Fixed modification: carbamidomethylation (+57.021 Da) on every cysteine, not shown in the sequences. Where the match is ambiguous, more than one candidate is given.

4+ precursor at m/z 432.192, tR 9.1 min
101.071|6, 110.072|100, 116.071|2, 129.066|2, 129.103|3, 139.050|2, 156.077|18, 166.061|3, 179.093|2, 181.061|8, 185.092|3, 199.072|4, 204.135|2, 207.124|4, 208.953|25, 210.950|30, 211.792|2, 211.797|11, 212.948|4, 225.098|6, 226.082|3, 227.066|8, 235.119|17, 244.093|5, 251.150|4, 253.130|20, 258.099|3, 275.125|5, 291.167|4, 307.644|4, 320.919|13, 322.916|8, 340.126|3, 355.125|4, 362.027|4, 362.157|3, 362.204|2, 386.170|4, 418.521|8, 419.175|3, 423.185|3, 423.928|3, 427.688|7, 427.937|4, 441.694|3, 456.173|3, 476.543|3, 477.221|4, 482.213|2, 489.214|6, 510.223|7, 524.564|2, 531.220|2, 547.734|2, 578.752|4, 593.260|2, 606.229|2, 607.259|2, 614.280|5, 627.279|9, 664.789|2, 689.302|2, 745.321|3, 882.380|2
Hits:
- QDQTPHHHMHSHPH	99%
Modified residues: none | Molecular formula: C72H100N28O21S | Calculated monoisotopic mass: 1724.7339 Da | Bond coverage: 10 of 13 | Measured neutral mass: 1724.739 Da | Order not shown by the fragments: Q1-D2, Q3-T4, S11-H12
Fragment ions:
110.07 imm H
253.13 y2
156.08 y1
235.12 y2-H2O
627.28 y10++
418.52 y10+++
227.07 b2-NH3
510.22 y8++
427.69 precursor-H2O++++
225.10 HS internal
101.07 a1
275.13 HH internal
244.09 b2
614.28 y5
578.75 y9++
427.94 precursor-NH3++++
355.13 b3-NH3
477.22 y4
386.17 y9+++
307.64 y5++
745.32 y6
362.16 HSH internal
226.08 b2-H2O
456.17 b4-NH3
441.69 y7++
482.21 b8-H2O++
882.38 y7
547.73 b9-H2O++
689.30 b6-H2O

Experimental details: The specimen is from Homo sapiens. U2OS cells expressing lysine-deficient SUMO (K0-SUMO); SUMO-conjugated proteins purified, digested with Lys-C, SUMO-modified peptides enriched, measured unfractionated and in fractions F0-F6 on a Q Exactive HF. Dissociation method: HCD.